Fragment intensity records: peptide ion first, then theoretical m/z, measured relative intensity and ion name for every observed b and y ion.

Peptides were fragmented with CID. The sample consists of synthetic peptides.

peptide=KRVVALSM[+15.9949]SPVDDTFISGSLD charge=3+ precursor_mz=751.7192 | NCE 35
247.129 4 y2
334.161 7 y3
391.182 2 y4
451.268 2 b8²⁺
478.214 14 y5
483.340 2 b4
494.784 5 b9²⁺
543.310 2 b10²⁺
554.377 4 b5
591.298 7 y6
592.845 13 b11²⁺
650.358 8 b12²⁺
667.461 4 b6
707.872 28 b13²⁺
738.367 2 y7
758.395 1 b14²⁺
831.930 22 b15²⁺
839.415 2 y8
888.472 91 b16²⁺
901.529 1 b8
931.988 25 b17²⁺
954.441 1 y9
960.498 19 b18²⁺
988.561 2 b9
1004.014 100 b19²⁺
1060.556 39 b20²⁺
1063.028 11 y20²⁺
1069.468 2 y10
1265.590 2 y12
1352.622 1 y13
1586.689 1 y15

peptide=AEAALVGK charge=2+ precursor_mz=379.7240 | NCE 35
147.113 2 y1
201.087 39 b2
204.134 5 y2
272.124 7 b3
303.203 5 y3
343.161 4 b4
344.205 2 y7²⁺
416.287 6 y4
456.245 3 b5
487.324 13 y5
555.314 4 b6
558.361 100 y6
612.335 2 b7
687.404 2 y7

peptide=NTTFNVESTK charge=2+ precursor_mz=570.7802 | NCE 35
216.098 46 b2
282.155 23 y5²⁺
317.146 15 b3
463.235 8 y8²⁺
464.214 15 b4
513.759 23 y9²⁺
563.304 23 y5
677.346 23 y6
806.368 46 b7
824.415 54 y7
925.463 100 y8

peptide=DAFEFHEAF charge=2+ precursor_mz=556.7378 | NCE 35
166.086 18 y1
187.071 9 b2
237.123 2 y2
334.140 16 b3
366.166 2 y3
438.680 1 b7²⁺
463.706 100 y7²⁺
474.198 22 b8²⁺
499.224 3 y8²⁺
503.225 14 y4
610.251 5 b5
650.293 41 y5
747.310 5 b6
779.336 52 y6
876.352 4 b7
926.404 38 y7
947.389 88 b8

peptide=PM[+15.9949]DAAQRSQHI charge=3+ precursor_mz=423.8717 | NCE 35
132.102 5 y1
245.095 16 b2
269.161 13 y2
360.122 16 b3
393.682 13 b7²⁺
397.219 13 y3
431.159 3 b4
455.746 29 y8²⁺
484.251 5 y4
501.227 32 b9²⁺
502.197 21 b5
513.260 55 y9²⁺
569.757 100 b10²⁺
586.777 66 y10²⁺
1001.447 3 b9

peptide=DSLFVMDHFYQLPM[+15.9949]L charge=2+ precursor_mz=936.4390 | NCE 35
376.190 66 y3
489.274 16 y4
562.287 2 b5
617.333 6 y5
692.306 1 b11²⁺
693.328 1 b6
748.848 2 b12²⁺
780.396 2 y6
797.374 4 b13²⁺
870.892 13 b14²⁺
927.464 2 y7
1092.482 2 b9
1179.550 1 y9
1255.545 14 b10
1310.591 2 y10
1383.604 21 b11
1496.688 100 b12

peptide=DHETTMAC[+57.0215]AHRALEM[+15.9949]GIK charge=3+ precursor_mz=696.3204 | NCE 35
242.095 1 b4²⁺
253.093 25 b2
358.139 1 b6²⁺
382.136 11 b3
464.254 7 y4
467.263 2 y8²⁺
473.673 2 b8²⁺
483.183 6 b4
535.792 3 y9²⁺
571.311 3 y10²⁺
584.231 1 b5
593.296 4 y5
651.326 3 y11²⁺
655.772 7 b11²⁺
686.845 52 y12²⁺
691.290 3 b12²⁺
706.380 2 y6
715.272 5 b6
747.832 4 b13²⁺
752.365 13 y13²⁺
777.417 2 y7
786.309 1 b7
802.889 26 y14²⁺
812.354 10 b14²⁺
853.413 74 y15²⁺
885.871 25 b15²⁺
914.382 8 b16²⁺
917.934 100 y16²⁺
933.519 1 y8
946.339 4 b8
970.924 10 b17²⁺
986.464 2 y17²⁺

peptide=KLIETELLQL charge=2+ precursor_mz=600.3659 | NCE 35
242.186 24 b2
260.160 19 y2
355.270 13 b3
357.705 3 b6²⁺
373.245 8 y3
414.247 3 b7²⁺
470.789 34 b8²⁺
484.313 13 b4
486.329 8 y4
534.819 100 b9²⁺
585.361 13 b5
615.371 5 y5
714.403 14 b6
716.419 8 y6
827.487 30 b7
845.461 7 y7
940.571 60 b8
958.546 2 y8
1068.630 8 b9